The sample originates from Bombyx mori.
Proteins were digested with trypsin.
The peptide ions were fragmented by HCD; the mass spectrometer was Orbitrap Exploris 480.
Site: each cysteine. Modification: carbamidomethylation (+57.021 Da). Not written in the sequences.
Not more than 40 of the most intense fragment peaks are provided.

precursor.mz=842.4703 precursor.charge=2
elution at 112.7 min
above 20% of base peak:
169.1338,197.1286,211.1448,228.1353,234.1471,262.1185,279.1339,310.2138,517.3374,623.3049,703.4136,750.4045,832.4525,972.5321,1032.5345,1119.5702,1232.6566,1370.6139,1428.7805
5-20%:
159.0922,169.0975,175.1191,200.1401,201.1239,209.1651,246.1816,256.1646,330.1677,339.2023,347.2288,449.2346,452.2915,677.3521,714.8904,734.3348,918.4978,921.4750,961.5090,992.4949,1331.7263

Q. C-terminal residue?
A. Lysine, symbol K.

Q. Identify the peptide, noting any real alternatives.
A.
* AALPVLSAEEWGLLSK	99%

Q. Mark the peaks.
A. 159.0922: imm. W, 234.1471: y2, 256.1646: b3, 310.2138: internal-LPV, 347.2288: y3, 452.2915: b5, 517.3374: y5, 703.4136: y6, 714.8904: y13²⁺, 832.4525: y7, 961.5090: y8, 1032.5345: y9, 1119.5702: y10, 1232.6566: y11, 1331.7263: y12, 1428.7805: y13

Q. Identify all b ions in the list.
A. b3 and b5.

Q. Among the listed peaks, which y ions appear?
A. y2, y3, y5, y6, y7, y8, y9, y10, y11, y12 and y13.

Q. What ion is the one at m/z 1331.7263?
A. Ion y12 is the peak at m/z 1331.7263: the last 12 residues (VLSAEEWGLLSK), charge 1+.

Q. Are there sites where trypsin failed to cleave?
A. No site was missed.